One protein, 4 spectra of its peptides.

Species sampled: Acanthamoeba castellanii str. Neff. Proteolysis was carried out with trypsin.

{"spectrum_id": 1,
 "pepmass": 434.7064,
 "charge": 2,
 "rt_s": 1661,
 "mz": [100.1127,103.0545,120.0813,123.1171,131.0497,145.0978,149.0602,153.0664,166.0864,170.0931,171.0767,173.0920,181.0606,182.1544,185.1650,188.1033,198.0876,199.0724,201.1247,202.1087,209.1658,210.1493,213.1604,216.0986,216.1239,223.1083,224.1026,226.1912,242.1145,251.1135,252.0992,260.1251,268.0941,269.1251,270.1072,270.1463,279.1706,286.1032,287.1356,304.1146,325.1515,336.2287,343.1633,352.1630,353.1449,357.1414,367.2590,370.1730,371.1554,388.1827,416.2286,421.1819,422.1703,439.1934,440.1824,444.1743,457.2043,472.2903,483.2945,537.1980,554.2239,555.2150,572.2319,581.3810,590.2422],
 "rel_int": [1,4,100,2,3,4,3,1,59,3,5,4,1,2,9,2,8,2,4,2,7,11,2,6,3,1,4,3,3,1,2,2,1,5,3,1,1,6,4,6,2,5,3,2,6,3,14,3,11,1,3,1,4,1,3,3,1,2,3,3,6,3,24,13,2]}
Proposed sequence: QSATSDLF
P(correct): 0.98
Annotated peaks:
166.0864  y1
279.1706  y2
216.0986  b2
287.1356  b3
388.1827  b4
590.2422  b6
198.0876  b2-18
199.0724  b2-17
269.1251  b3-18
270.1072  b3-17
370.1730  b4-18
371.1554  b4-17
457.2043  b5-18
572.2319  b6-18
188.1033  a2
145.0978  AT-28 internal
173.0920  AT internal
242.1145  SAT-18 internal
260.1251  SAT internal
286.1032  TSD-18 internal
304.1146  TSD internal
120.0813  immonium F

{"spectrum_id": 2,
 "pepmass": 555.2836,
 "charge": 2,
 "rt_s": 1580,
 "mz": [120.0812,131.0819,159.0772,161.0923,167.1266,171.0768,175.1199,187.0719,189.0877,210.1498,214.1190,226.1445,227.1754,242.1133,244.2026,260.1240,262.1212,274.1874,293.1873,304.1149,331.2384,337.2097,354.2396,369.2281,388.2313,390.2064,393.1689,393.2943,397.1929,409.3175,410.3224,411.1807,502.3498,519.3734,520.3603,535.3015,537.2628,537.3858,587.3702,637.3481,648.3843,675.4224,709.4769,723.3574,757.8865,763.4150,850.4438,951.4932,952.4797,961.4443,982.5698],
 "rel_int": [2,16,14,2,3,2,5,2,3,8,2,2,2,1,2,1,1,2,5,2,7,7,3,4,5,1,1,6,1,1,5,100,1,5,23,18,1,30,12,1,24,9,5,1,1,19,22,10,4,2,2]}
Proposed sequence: SATSDLFNVR
P(correct): 0.99
Annotated peaks:
175.1199  y1
274.1874  y2
388.2313  y3
535.3015  y4
648.3843  y5
763.4150  y6
850.4438  y7
951.4932  y8
159.0772  b2
260.1240  b3
242.1133  b3-18
131.0819  a2
304.1149  TSD internal
120.0812  immonium F

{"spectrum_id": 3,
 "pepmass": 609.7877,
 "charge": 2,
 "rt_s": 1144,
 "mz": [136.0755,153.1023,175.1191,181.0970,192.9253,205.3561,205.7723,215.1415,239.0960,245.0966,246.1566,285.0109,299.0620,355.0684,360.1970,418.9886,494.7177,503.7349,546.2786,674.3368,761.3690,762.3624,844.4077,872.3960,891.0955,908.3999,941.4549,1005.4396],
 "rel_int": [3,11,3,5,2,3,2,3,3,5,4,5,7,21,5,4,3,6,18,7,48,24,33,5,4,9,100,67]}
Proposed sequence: GGVPM[Oxidation]SQWNAR
P(correct): 0.99
Annotated peaks:
175.1191  y1
246.1566  y2
360.1970  y3
546.2786  y4
674.3368  y5
761.3690  y6
908.3999  y7
844.4077  y7-64
941.4549  y8-64
494.7177  y8-17^2

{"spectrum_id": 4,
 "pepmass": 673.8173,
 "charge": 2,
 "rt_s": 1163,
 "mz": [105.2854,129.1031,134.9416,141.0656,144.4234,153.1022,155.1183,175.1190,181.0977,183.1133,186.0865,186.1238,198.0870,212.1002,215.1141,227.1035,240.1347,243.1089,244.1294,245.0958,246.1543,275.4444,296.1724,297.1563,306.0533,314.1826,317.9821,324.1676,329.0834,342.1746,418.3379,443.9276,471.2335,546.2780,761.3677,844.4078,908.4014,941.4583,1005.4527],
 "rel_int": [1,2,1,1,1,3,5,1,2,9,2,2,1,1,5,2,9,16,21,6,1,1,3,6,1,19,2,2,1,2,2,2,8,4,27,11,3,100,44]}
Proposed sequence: GAGGVPM[Oxidation]SQWNAR
P(correct): 0.99
Annotated peaks:
175.1190  y1
246.1543  y2
546.2780  y4
761.3677  y6
908.4014  y7
1005.4527  y8
186.0865  b3
243.1089  b4
342.1746  b5
844.4078  y7-64
941.4583  y8-64
324.1676  b5-18
215.1141  a4
314.1826  a5

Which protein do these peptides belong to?
Carbohydrate binding domain cbm49 protein (ACA1_245650, L8GK98).

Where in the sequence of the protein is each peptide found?
GAGGVPMSQWNAR (37-49), GGVPMSQWNAR (39-49), QSATSDLF (235-242), SATSDLFNVR (236-245).

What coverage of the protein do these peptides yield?
Residue count: 24 covered of 431 total (6%).